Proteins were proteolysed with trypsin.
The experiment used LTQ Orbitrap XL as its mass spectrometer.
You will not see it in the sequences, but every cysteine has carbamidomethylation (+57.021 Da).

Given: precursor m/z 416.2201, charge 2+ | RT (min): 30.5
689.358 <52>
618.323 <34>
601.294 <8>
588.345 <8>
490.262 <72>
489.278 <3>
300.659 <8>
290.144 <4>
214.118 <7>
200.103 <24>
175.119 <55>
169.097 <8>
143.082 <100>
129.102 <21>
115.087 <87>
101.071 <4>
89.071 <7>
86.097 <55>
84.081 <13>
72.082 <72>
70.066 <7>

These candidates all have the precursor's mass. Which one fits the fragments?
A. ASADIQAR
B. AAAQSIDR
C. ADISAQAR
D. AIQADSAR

B, AAAQSIDR. Compare the matched b and y ions: 1 for A, 7 for B, 1 for C and 1 for D.

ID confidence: near certain
Matched peaks:
mz,ion
143.08,b_2
115.09,a_2
490.26,y_4
86.10,L/I immonium
175.12,y_1
689.36,y_6
618.32,y_5
200.10,int AQ
601.29,y_5-NH3
300.66,y_5-H2O(2+)
214.12,b_3
101.07,Q immonium
290.14,y_2